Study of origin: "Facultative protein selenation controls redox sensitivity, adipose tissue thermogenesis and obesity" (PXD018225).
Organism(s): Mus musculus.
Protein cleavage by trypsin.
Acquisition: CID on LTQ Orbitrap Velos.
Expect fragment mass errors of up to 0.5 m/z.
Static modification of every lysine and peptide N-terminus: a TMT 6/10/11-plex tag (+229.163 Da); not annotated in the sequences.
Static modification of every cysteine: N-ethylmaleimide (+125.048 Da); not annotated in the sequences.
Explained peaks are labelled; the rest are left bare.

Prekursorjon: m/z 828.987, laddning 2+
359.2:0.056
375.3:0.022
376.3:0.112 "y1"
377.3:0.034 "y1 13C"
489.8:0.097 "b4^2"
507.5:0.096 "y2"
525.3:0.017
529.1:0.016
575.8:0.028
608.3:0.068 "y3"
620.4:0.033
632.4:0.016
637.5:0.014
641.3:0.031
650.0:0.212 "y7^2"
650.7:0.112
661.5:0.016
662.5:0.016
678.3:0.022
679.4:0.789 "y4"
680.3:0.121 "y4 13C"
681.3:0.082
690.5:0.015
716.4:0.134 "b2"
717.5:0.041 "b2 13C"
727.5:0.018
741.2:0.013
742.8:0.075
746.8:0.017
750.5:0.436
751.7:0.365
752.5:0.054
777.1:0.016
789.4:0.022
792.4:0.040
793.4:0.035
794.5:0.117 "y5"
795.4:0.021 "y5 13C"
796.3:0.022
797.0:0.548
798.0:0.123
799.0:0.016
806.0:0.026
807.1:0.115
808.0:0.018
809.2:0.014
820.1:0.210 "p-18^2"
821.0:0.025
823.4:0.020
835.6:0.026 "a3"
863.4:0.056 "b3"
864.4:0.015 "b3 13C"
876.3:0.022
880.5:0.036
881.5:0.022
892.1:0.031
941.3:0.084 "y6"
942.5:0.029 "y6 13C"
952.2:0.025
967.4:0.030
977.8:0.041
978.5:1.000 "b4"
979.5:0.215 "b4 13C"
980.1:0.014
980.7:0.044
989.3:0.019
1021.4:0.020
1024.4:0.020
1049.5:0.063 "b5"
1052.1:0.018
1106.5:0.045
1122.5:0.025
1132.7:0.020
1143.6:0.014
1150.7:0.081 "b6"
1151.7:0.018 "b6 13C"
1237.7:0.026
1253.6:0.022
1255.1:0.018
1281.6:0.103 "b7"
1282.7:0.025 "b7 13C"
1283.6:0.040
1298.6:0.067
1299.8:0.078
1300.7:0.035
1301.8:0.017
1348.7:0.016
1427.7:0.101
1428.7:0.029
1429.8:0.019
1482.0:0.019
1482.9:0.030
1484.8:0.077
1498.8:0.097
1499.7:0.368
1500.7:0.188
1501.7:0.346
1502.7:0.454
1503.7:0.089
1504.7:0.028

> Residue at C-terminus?
The residue is lysine (K).

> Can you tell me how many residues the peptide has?
Residues: 8.

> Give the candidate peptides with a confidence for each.
EKFDATMK
Posterior probability: 99%

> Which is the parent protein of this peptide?
Carnitine O-palmitoyltransferase 2, mitochondrial (Cpt2, P52825), residues 432 to 439.